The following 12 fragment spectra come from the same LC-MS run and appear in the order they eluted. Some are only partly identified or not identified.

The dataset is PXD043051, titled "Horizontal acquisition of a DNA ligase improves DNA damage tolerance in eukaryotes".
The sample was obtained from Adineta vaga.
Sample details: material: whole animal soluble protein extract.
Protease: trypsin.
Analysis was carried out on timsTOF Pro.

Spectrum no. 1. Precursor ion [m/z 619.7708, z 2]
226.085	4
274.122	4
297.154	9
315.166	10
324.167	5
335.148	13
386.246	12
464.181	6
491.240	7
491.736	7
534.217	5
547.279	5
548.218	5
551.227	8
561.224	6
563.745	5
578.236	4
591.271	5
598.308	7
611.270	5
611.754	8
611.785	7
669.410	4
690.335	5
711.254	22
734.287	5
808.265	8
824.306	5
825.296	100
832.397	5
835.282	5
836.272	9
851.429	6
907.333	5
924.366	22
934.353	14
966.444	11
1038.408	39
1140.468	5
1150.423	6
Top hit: VTNVNC(cam)TN(deam)C(cam)R
Reliability: 0.98
Modified residues: carbamidomethylation on C6, deamidation on N8 and carbamidomethylation on C9
Molecular formula: C46H79N17O19S2
Bond coverage: 6 of 9
Residues whose order the peaks leave open: V1-T2, T7-N8, C9-R10
Fragment annotation:
226.085	4	none
274.122	4	none
297.154	9	b3-H2O
315.166	10	b3
324.167	5	none
335.148	13	y2
386.246	12	none
464.181	6	none
491.240	7	none
491.736	7	none
534.217	5	none
547.279	5	none
548.218	5	none
551.227	8	y4
561.224	6	y9-H2O^2+
563.745	5	none
578.236	4	none
591.271	5	none
598.308	7	none
611.270	5	none
611.754	8	none
611.785	7	none
669.410	4	none
690.335	5	none
711.254	22	y5
734.287	5	none
808.265	8	y6-NH3
824.306	5	none
825.296	100	y6
832.397	5	none
835.282	5	none
836.272	9	none
851.429	6	none
907.333	5	y7-NH3
924.366	22	y7
934.353	14	none
966.444	11	none
1038.408	39	y8
1140.468	5	none
1150.423	6	none

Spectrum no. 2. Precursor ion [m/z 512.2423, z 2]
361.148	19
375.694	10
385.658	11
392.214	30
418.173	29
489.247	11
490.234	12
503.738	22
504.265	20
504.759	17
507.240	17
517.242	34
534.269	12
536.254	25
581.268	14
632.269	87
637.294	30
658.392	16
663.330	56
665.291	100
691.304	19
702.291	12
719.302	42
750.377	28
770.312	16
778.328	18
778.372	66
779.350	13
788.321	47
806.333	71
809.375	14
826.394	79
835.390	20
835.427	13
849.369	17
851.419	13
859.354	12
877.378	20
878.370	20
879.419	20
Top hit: QS(-h2o)YGVDSSAK
Reliability: 0.90
Modified residues: dehydration on S2
Molecular formula: C43H66N12O17
Bond coverage: 8 of 9
Residues whose order the peaks leave open: Q1-S2
Fragment annotation:
361.148	19	b3
375.694	10	none
385.658	11	none
392.214	30	y4
418.173	29	b4
489.247	11	a5
490.234	12	none
503.738	22	none
504.265	20	none
504.759	17	none
507.240	17	y5
517.242	34	b5
534.269	12	none
536.254	25	none
581.268	14	none
632.269	87	b6
637.294	30	none
658.392	16	none
663.330	56	y7
665.291	100	none
691.304	19	a7
702.291	12	none
719.302	42	b7
750.377	28	none
770.312	16	none
778.328	18	none
778.372	66	none
779.350	13	none
788.321	47	b8-H2O
806.333	71	b8
809.375	14	y8-NH3
826.394	79	y8
835.390	20	none
835.427	13	none
849.369	17	a9
851.419	13	none
859.354	12	b9-H2O
877.378	20	b9
878.370	20	none
879.419	20	none

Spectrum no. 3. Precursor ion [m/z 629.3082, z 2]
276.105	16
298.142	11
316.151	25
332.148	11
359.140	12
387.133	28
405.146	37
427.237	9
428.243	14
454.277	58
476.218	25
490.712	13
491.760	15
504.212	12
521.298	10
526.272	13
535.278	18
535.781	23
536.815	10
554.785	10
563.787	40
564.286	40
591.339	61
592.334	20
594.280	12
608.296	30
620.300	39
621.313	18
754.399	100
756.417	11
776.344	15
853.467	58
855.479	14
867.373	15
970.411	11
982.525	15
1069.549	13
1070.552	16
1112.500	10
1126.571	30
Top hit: MGSEVYHH(cam)LK
Reliability: 0.50
Also possible: MGSEVYHHLK(cam) 0.20; something unlisted 0.30
Too few site-determining ions to place the modification firmly.
Fragment annotation under the best match:
276.105	16	b3
298.142	11	internal SEV-H2O
316.151	25	internal SEV
332.148	11	internal HH(cam)
359.140	12	none
387.133	28	b4-H2O
405.146	37	b4
427.237	9	y6^2+
428.243	14	none
454.277	58	y3
476.218	25	a5
490.712	13	b8-H2O^2+
491.760	15	y7^2+
504.212	12	b5
521.298	10	none
526.272	13	y8-H2O^2+
535.278	18	y8^2+
535.781	23	y8^2+ M+1
536.815	10	none
554.785	10	y9-H2O^2+
563.787	40	y9^2+
564.286	40	y9^2+ M+1
591.339	61	y4
592.334	20	none
594.280	12	internal VYHH(cam)
608.296	30	internal YHH(cam)L
620.300	39	precursor-H2O^2+
621.313	18	none
754.399	100	y5
756.417	11	none
776.344	15	none
853.467	58	y6
855.479	14	none
867.373	15	none
970.411	11	none
982.525	15	y7
1069.549	13	y8
1070.552	16	y8 M+1
1112.500	10	none
1126.571	30	y9

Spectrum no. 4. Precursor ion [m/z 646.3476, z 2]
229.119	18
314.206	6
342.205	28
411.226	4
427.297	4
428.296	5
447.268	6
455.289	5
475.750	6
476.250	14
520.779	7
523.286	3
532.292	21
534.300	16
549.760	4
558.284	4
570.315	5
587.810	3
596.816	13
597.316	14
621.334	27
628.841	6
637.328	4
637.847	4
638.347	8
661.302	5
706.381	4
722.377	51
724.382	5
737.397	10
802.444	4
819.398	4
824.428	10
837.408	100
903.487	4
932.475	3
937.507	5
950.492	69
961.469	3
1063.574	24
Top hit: VEIIDTSSSK(cam)R
Reliability: 0.70
Also possible: something unlisted 0.30
Fragment annotation:
229.119	18	b2
314.206	6	a3
342.205	28	b3
411.226	4	none
427.297	4	none
428.296	5	none
447.268	6	y3
455.289	5	b4
475.750	6	y8^2+
476.250	14	none
520.779	7	none
523.286	3	y9-H2O^2+
532.292	21	y9^2+
534.300	16	y4
549.760	4	none
558.284	4	none
570.315	5	b5
587.810	3	y10-H2O^2+
596.816	13	y10^2+
597.316	14	y10^2+ M+1
621.334	27	y5
628.841	6	none
637.328	4	none
637.847	4	none
638.347	8	none
661.302	5	none
706.381	4	none
722.377	51	y6
724.382	5	none
737.397	10	none
802.444	4	none
819.398	4	y7-H2O
824.428	10	none
837.408	100	y7
903.487	4	none
932.475	3	none
937.507	5	none
950.492	69	y8
961.469	3	none
1063.574	24	y9

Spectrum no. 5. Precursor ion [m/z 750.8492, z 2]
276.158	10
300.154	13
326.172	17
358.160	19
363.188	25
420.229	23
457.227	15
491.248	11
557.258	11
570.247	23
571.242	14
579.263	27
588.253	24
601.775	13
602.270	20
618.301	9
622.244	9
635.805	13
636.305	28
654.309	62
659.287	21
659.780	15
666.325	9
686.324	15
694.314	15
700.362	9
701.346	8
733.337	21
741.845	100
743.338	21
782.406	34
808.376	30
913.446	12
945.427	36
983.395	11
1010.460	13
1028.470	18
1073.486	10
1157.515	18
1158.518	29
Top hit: none found

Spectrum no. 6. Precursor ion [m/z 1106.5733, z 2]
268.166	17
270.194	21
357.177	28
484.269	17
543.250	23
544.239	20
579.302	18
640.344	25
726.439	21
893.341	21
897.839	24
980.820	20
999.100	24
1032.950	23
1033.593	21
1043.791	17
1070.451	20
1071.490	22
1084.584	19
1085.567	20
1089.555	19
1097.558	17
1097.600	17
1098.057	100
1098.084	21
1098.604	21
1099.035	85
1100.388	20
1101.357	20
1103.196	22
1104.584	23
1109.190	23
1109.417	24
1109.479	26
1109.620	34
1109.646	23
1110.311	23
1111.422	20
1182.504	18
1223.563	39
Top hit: none found

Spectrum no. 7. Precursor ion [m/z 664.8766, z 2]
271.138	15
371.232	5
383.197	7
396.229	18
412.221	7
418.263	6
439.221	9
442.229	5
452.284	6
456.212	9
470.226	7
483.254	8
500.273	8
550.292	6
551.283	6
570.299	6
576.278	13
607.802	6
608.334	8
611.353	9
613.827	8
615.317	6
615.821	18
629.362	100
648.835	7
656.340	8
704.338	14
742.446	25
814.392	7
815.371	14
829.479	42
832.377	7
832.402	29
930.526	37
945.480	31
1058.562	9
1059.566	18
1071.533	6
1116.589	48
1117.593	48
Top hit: LVGETSLP(ox)NLAAK
Reliability: 0.60
Also possible: something unlisted 0.40
Fragment annotation:
271.138	15	none
371.232	5	none
383.197	7	none
396.229	18	none
412.221	7	internal P(ox)NLA
418.263	6	none
439.221	9	none
442.229	5	none
452.284	6	none
456.212	9	none
470.226	7	none
483.254	8	internal P(ox)NLAA
500.273	8	b5
550.292	6	none
551.283	6	none
570.299	6	none
576.278	13	none
607.802	6	none
608.334	8	y12^2+
611.353	9	none
613.827	8	none
615.317	6	none
615.821	18	none
629.362	100	y6
648.835	7	none
656.340	8	none
704.338	14	none
742.446	25	y7
814.392	7	none
815.371	14	none
829.479	42	y8
832.377	7	none
832.402	29	none
930.526	37	y9
945.480	31	none
1058.562	9	none
1059.566	18	y10
1071.533	6	none
1116.589	48	y11
1117.593	48	y11 M+1

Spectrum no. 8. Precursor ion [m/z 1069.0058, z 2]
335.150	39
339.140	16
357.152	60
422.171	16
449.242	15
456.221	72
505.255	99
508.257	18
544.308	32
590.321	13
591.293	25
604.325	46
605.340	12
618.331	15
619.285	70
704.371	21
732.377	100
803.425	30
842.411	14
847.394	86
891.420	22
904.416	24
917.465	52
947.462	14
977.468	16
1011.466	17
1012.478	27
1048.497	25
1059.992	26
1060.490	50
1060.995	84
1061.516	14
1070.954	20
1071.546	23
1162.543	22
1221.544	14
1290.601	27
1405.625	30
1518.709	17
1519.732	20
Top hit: NGGQVYLDGANMNAQVGLC(cam)R
Reliability: 0.99
Modified residues: carbamidomethylation on C19
Molecular formula: C87H141N29O30S2
Bond coverage: 14 of 19
Residues whose order the peaks leave open: N1-Q4, G17-L18, C19-R20
Fragment annotation:
335.150	39	y2
339.140	16	b4-H2O
357.152	60	b4
422.171	16	none
449.242	15	none
456.221	72	b5
505.255	99	y4
508.257	18	none
544.308	32	none
590.321	13	none
591.293	25	a6
604.325	46	y5
605.340	12	none
618.331	15	none
619.285	70	b6
704.371	21	a7
732.377	100	b7
803.425	30	y7
842.411	14	none
847.394	86	b8
891.420	22	none
904.416	24	b9
917.465	52	y8
947.462	14	none
977.468	16	none
1011.466	17	none
1012.478	27	none
1048.497	25	y9
1059.992	26	precursor-H2O^2+
1060.490	50	precursor-NH3^2+
1060.995	84	precursor-NH3^2+ M+1
1061.516	14	none
1070.954	20	none
1071.546	23	none
1162.543	22	y10
1221.544	14	none
1290.601	27	y12
1405.625	30	b14
1518.709	17	y14
1519.732	20	none

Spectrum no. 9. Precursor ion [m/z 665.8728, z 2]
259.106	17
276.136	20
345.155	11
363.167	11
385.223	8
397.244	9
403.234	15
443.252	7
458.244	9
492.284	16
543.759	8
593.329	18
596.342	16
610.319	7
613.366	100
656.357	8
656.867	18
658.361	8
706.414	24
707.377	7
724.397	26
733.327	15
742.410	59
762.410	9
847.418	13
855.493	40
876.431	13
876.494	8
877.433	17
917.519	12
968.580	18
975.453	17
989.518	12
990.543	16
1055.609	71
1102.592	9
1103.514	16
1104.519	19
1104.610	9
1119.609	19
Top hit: no confident match

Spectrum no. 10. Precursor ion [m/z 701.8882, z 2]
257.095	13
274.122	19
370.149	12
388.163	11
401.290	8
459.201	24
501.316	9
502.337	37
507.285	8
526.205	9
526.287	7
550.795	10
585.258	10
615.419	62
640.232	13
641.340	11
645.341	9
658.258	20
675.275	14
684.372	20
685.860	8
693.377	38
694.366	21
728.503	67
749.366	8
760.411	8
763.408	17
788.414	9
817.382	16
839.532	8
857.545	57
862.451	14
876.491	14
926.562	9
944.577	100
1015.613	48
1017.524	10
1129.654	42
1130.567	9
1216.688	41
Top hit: W(ox)ANASELITLIR
Reliability: 0.50
Also possible: something unlisted 0.50
Fragment annotation:
257.095	13	none
274.122	19	b2
370.149	12	b3-H2O
388.163	11	b3
401.290	8	y3
459.201	24	b4
501.316	9	none
502.337	37	y4
507.285	8	none
526.205	9	none
526.287	7	none
550.795	10	none
585.258	10	none
615.419	62	y5
640.232	13	none
641.340	11	none
645.341	9	none
658.258	20	b6-NH3
675.275	14	b6
684.372	20	none
685.860	8	none
693.377	38	precursor-NH3^2+
694.366	21	none
728.503	67	y6
749.366	8	none
760.411	8	none
763.408	17	none
788.414	9	none
817.382	16	none
839.532	8	y7-H2O
857.545	57	y7
862.451	14	none
876.491	14	none
926.562	9	y8-H2O
944.577	100	y8
1015.613	48	y9
1017.524	10	none
1129.654	42	y10
1130.567	9	none
1216.688	41	none

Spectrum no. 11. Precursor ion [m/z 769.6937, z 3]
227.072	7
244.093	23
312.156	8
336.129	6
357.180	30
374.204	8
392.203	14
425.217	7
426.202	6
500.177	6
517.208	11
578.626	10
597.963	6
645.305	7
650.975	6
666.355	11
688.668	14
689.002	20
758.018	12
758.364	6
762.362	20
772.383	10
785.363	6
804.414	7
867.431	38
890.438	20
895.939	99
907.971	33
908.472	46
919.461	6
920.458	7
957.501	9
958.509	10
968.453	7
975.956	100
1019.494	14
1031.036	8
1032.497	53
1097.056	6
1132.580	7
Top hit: DQLC(cam)GPLFDELESHQIYSR
Reliability: 0.75
Also possible: something unlisted 0.25
Fragment annotation:
227.072	7	none
244.093	23	b2
312.156	8	none
336.129	6	none
357.180	30	b3
374.204	8	none
392.203	14	none
425.217	7	y3
426.202	6	none
500.177	6	b4-NH3
517.208	11	b4
578.626	10	none
597.963	6	none
645.305	7	none
650.975	6	y16^3+
666.355	11	y5
688.668	14	y17^3+
689.002	20	y17^3+ M+1
758.018	12	none
758.364	6	none
762.362	20	y12^2+
772.383	10	none
785.363	6	none
804.414	7	none
867.431	38	y14^2+
890.438	20	y7
895.939	99	y15^2+
907.971	33	none
908.472	46	none
919.461	6	none
920.458	7	none
957.501	9	none
958.509	10	none
968.453	7	none
975.956	100	y16^2+
1019.494	14	y8
1031.036	8	none
1032.497	53	y17^2+
1097.056	6	none
1132.580	7	y9

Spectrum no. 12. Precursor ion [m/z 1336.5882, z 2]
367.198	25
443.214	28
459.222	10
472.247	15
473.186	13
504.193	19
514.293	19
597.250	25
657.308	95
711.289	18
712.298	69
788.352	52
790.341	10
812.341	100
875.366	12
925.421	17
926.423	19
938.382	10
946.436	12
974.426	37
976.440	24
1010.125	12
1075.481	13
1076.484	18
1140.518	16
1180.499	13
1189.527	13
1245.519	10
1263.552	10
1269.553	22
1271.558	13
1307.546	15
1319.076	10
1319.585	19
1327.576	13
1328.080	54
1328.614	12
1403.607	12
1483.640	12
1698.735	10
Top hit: GLEEIDMWVN(deam)DVENTLTNDDYGK at M+1
Reliability: 0.80
Also possible: GLEEIDMWVNDVENTLTNDDYGK at M+2 0.10
Either deamidation, or the instrument picked a heavier isotope.
Fragment annotation under the best match:
367.198	25	y3
443.214	28	none
459.222	10	none
472.247	15	none
473.186	13	none
504.193	19	none
514.293	19	none
597.250	25	y5
657.308	95	b6
711.289	18	y6
712.298	69	y6 M+1
788.352	52	b7
790.341	10	none
812.341	100	y7
875.366	12	none
925.421	17	y8
926.423	19	y8 M+1
938.382	10	none
946.436	12	a8
974.426	37	b8
976.440	24	none
1010.125	12	none
1075.481	13	none
1076.484	18	none
1140.518	16	y10
1180.499	13	none
1189.527	13	none
1245.519	10	none
1263.552	10	none
1269.553	22	y11
1271.558	13	none
1307.546	15	none
1319.076	10	none
1319.585	19	none
1327.576	13	precursor-NH3^2+
1328.080	54	precursor-NH3^2+ M+1
1328.614	12	none
1403.607	12	none
1483.640	12	y13
1698.735	10	none